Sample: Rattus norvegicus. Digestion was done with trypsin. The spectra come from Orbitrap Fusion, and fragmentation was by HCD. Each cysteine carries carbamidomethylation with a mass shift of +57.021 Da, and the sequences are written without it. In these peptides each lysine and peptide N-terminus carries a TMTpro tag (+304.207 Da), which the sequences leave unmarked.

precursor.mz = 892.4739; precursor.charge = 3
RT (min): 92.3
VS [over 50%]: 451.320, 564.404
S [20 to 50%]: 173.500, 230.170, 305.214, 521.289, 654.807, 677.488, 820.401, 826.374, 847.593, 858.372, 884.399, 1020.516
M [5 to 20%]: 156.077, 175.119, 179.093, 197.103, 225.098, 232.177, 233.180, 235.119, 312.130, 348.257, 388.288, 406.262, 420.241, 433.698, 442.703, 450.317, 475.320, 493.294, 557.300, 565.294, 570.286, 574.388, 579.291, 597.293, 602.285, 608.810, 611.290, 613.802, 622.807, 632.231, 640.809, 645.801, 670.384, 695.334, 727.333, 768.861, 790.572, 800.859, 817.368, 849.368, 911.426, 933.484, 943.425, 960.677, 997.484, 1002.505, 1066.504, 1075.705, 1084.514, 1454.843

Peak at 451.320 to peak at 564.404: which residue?
The match is leucine or isoleucine (L/I): gap 113.084, residue mass 113.084.

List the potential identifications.
TDM(+15.99)TDISHSYEDLGLLLK
Posterior probability: 0.99

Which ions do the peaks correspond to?
451.32 = y1, 564.40 = y2, 677.49 = y3, 790.57 = y4, 847.59 = y5, 960.68 = y6, 1075.71 = y7, 1454.84 = y10, 406.26 = b1, 521.29 = b2, 884.40 = b5, 997.48 = b6, 1084.51 = b7, 611.29 = b8(2+), 654.81 = b9(2+), 800.86 = b11(2+), 858.37 = b12(2+), 943.43 = b14(2+), 820.40 = b5-CH4SO, 933.48 = b6-CH4SO, 1020.52 = b7-CH4SO, 1066.50 = b7-H2O, 602.29 = b8-H2O(2+), 645.80 = b9-H2O(2+), 727.33 = b10-H2O(2+), 849.37 = b12-H2O(2+), 493.29 = a2, 197.10 = int(SH-CO), 225.10 = int(SH), 312.13 = int(SHS), 305.21 = intact tag

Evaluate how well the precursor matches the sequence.
That is an error of -0.8 ppm, since the calculated m/z is 892.4746.

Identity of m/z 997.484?
For m/z 997.484, the assignment is b6: the first 6 residues (TDMTDI), charge 1+.